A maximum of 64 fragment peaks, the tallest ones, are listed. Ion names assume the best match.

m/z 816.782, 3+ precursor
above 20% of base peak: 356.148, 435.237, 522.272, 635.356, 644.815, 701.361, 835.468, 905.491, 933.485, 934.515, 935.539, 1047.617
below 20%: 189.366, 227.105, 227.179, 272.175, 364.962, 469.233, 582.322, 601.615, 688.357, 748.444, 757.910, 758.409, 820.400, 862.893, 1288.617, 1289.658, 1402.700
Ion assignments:
PE internal: 227.105
LL internal: 227.179
y2: 272.175
PEE internal: 356.148
y3: 435.237
LPEE internal: 469.233
y4: 522.272
y5: 635.356
b12²⁺: 644.815
b13²⁺: 701.361
y6: 748.444
b14²⁺: 757.910
b14²⁺+i: 758.409
b8: 820.400
y7: 835.468
a9: 905.491
b9: 933.485
y9: 1047.617
b12: 1288.617
Best candidate: VREAGSYGLPEELLVSLLSYPR (prob. 0.99)
Chemical formula: C111H178N28O34 | Theoretical neutral mass: 2447.3060 Da | Explained intensity: 75% | Backbone bonds with an ion: 11 of 21 | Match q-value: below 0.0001 | Protein: DNA gyrase subunit B (gyrB, A0A4V0YQB4) | Residues: 602-623

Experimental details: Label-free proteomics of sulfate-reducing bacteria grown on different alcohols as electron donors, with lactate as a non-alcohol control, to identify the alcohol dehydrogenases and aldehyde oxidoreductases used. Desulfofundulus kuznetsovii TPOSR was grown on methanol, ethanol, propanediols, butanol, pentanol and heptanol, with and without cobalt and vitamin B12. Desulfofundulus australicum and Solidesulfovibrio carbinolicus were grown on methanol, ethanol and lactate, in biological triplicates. Sample conditions: material: cells; genotype: wild type; treatment: electron donor: ethanol; dose: 20 mM; medium: sulfate basal medium with cobalt and vitamin B12; time: mid-exponential phase. Proteins were cut into peptides with trypsin. Instrument = Orbitrap Exploris 480; fragmentation = HCD.